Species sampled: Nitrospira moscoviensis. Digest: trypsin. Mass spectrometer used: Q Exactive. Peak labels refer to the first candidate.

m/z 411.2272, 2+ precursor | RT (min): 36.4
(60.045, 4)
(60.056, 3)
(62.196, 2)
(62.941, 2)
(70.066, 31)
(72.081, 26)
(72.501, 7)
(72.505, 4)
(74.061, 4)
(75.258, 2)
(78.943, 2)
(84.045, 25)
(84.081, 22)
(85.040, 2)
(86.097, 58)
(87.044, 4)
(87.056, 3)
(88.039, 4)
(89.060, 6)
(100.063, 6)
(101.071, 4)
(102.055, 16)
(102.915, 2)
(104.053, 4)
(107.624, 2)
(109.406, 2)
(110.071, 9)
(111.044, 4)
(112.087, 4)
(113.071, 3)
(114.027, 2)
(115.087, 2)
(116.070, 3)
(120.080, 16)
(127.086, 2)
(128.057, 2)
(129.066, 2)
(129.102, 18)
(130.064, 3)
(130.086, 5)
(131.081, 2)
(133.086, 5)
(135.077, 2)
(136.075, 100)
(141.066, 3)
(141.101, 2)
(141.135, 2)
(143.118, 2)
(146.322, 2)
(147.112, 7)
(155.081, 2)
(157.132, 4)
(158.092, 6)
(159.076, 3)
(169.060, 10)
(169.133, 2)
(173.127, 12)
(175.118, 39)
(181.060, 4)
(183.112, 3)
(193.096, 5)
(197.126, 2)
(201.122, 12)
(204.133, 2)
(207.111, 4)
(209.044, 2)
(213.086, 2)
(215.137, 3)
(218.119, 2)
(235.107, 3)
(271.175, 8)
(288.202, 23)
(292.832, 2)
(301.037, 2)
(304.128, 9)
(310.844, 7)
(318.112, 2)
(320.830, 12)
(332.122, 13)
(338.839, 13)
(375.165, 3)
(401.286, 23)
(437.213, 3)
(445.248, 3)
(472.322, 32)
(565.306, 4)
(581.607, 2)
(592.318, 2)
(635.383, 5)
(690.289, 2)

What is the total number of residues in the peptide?
7 residues long.

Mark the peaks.
175.118 = y1 +R; 288.202 = y2 +L; 401.286 = y3 +L; 472.322 = y4 +A; 635.383 = y5 +Y; 158.092 = y1-NH3; 271.175 = y2-NH3; 169.060 = b2-H2O; 332.122 = b3-H2O; 102.055 = a1; 159.076 = a2; 207.111 = internal YA-CO; 235.107 = internal YA; 84.045 = immonium E-H2O; 86.097 = immonium L/I; 112.087 = immonium R-NH3; 136.075 = immonium Y

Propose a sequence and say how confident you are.
EGYALLR
Match confidence: 0.98

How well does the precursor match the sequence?
Theoretical m/z 411.2294; mass error -5.4 ppm.

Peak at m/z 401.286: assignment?
At m/z 401.286 the ion is y3, which denotes the last 3 residues (LLR), charge 1+.